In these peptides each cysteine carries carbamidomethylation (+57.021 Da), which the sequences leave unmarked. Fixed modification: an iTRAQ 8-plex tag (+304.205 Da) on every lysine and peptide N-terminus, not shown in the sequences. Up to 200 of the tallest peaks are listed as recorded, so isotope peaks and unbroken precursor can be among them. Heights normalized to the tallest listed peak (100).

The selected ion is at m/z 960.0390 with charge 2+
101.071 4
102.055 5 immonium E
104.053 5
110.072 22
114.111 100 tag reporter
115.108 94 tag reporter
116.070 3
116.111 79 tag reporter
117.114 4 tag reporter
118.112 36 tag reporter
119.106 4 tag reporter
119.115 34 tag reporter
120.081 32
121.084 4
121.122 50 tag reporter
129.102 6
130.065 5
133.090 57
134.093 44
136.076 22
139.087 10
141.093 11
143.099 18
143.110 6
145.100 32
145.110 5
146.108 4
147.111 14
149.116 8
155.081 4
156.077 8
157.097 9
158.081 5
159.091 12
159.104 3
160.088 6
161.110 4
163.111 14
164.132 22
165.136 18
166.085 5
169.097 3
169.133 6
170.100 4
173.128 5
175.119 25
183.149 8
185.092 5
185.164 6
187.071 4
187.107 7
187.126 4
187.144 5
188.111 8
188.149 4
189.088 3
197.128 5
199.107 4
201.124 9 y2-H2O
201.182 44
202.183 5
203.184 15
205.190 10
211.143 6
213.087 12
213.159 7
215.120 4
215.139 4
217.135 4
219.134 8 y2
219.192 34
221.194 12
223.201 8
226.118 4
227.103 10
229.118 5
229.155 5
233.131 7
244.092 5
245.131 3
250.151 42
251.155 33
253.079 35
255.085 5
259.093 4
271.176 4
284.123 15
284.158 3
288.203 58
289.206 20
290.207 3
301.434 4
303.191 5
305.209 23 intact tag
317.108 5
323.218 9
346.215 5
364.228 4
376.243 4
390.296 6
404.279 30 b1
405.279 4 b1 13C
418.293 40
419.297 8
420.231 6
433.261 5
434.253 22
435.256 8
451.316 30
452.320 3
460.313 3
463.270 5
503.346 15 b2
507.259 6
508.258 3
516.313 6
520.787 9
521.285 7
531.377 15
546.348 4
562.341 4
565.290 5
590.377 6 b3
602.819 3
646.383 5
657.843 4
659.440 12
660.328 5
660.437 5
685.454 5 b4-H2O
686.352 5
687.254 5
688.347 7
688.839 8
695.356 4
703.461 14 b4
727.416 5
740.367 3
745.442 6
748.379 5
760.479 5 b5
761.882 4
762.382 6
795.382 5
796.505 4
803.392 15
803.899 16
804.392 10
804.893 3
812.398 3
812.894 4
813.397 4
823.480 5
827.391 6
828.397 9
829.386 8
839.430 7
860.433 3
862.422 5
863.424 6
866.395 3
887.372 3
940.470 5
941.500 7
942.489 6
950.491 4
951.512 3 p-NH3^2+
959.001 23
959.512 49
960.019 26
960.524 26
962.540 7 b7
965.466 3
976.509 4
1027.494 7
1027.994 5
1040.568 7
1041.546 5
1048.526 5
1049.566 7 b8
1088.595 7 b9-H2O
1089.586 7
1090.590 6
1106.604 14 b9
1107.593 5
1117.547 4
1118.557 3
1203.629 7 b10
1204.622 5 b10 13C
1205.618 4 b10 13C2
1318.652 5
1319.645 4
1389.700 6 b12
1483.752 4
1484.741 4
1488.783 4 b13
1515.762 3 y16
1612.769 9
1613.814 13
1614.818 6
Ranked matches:
1. VVSIGSDSGPEGVIVSL - 90%
Theoretical neutral mass: 1918.0566 Da
Precursor mass error: +3.6 ppm
Share of listed intensity explained: 26%
Bond coverage: 12 of 16
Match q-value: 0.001
Protein match: Putative nodal modulator 1 (C7M84_018003, A0A423SIM0)
Residues: 125-141
Residues the ladder does not order: S6-D7, E11-G12, I14-V15, S16-L17

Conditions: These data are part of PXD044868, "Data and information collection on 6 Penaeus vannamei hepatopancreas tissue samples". The sample material stems from Penaeus vannamei. Sample details: material: hepatopancreas; treatment: white spot syndrome virus infection; time: 12 h post infection. Enzyme used for proteolysis: trypsin. Instrument for these spectra: Q Exactive HF.